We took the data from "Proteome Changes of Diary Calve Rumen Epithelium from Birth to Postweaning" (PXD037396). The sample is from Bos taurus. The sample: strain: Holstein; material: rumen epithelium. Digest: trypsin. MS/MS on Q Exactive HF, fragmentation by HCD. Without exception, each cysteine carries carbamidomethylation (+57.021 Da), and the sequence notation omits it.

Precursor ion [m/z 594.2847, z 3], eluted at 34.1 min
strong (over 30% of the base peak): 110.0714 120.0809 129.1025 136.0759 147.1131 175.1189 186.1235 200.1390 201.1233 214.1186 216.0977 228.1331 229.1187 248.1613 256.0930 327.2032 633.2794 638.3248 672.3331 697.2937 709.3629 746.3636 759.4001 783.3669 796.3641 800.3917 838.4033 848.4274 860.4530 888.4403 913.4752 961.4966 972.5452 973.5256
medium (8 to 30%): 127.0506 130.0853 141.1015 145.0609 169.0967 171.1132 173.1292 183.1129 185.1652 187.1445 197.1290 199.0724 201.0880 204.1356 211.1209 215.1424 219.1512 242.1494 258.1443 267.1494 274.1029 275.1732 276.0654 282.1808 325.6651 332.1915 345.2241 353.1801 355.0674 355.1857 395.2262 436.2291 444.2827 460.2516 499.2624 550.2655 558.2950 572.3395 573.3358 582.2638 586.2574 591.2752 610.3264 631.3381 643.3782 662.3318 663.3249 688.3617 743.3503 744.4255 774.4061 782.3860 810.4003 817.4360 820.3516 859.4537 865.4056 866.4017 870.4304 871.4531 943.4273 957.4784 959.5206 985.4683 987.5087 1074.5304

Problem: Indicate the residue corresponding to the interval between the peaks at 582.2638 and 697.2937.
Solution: Taking the difference yields 115.0299, in agreement with aspartate (D), residue mass 115.0269.

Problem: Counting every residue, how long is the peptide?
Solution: Residue count: 15.

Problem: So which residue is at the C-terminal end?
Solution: K (lysine).

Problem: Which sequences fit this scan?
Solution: ARPPSEAEFVDCFQK
Match probability: 99%
Runners-up: nothing close

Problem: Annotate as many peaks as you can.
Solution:
- 120.0809: Imm-F
- 129.1025: y1-18
- 130.0853: y1-17
- 147.1131: y1
- 211.1209: b2-17
- 258.1443: y2-17
- 275.1732: y2
- 355.1857: b7^2+
- 582.2638: y4
- 591.2752: b11-18^2+
- 610.3264: a6
- 638.3248: b6
- 697.2937: y5
- 709.3629: b7
- 796.3641: y6
- 838.4033: b8
- 943.4273: y7
- 957.4784: a9
- 985.4683: b9
Further peaks fit a co-eluting peptide: NVLLLGEDGAGK (2+, m/z 593.33): y2 204.1356, b2 214.1186, b3 327.2032, y4 332.1915, y7 633.2794, y8 746.3636, y9 859.4537